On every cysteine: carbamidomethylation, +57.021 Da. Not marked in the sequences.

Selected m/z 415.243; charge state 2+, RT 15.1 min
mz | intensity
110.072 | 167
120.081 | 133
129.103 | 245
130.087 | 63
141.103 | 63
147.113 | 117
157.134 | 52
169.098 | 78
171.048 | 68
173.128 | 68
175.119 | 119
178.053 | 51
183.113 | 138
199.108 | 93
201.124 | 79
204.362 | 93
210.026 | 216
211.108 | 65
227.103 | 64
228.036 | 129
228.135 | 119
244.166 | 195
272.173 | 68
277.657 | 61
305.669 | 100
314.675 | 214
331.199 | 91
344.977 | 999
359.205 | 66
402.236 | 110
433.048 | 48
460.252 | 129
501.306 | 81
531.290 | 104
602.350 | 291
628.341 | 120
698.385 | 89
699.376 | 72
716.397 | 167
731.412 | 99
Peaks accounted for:
y1 +K 147.113
y2 +P 244.166
y3 +S 331.199
y4 +A 402.236
y5 +V 501.306
y6 +T 602.350
y7 +N 716.397
b2 +LN 228.135
y1-18 129.103
y1-17 130.087
y7-18 698.385
b2-17 211.108
Top candidate: LNTVASPK
Estimated confidence: 0.99
PTMs: none
Elemental formula: C36H64N10O12
Theoretical neutral mass: 828.4705 Da
Matched intensity: 31%
Precursor neutral mass: 828.471 Da

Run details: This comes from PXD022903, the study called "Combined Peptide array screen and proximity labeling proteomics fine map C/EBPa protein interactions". Derived from Homo sapiens. Sample conditions: strain: NB4; material: cells; extract: neutravidin pulldown of biotinylated proteins; method: BioID, label-free DDA, Q Exactive HF-X. Proteolytic enzyme: trypsin. Peptide fragmentation: HCD.